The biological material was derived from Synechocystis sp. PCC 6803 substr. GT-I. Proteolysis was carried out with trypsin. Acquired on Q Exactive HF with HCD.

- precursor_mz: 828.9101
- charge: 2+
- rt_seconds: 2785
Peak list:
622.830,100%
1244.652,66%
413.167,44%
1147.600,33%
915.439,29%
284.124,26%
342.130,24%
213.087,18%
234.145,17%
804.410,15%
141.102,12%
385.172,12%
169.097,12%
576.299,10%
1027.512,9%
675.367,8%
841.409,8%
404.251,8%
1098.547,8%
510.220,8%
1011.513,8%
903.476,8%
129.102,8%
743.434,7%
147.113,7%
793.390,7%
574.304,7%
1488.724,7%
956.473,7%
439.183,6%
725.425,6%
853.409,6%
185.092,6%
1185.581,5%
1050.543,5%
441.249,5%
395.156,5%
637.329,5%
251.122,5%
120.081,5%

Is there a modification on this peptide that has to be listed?
No, there is none to report.

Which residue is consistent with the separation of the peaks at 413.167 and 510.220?
It works out to 97.053, which fits proline (P) (residue mass 97.053).

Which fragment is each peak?
147.11 -> y1 +K, 234.15 -> y2 +S, 404.25 -> y4 +AV, 576.30 -> y6 +GD, 675.37 -> y7 +V, 804.41 -> y8 +E, 903.48 -> y9 +V, 1050.54 -> y10 +F, 1147.60 -> y11 +P, 574.30 -> y11 2+, 1244.65 -> y12 +P, 622.83 -> y12 2+, 1488.72 -> y14 +DE, 793.39 -> y15 2+ +P, 169.10 -> b2 +AP, 284.12 -> b3 +D, 413.17 -> b4 +E, 510.22 -> b5 +P, 853.41 -> b8 +PFV, 129.10 -> y1-H2O, 395.16 -> b4-H2O, 141.10 -> a2, 385.17 -> a4, 185.09 -> int PD-CO, 213.09 -> int PD, 342.13 -> int PDE, 439.18 -> int PDEP, 441.25 -> int PPFV, 120.08 -> imm(F)

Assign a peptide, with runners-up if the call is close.
1. APDEPPFVEVGDAVSK - very strong, 99%

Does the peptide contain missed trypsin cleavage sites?
None were missed.

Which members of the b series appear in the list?
b2, b3, b4, b5 and b8.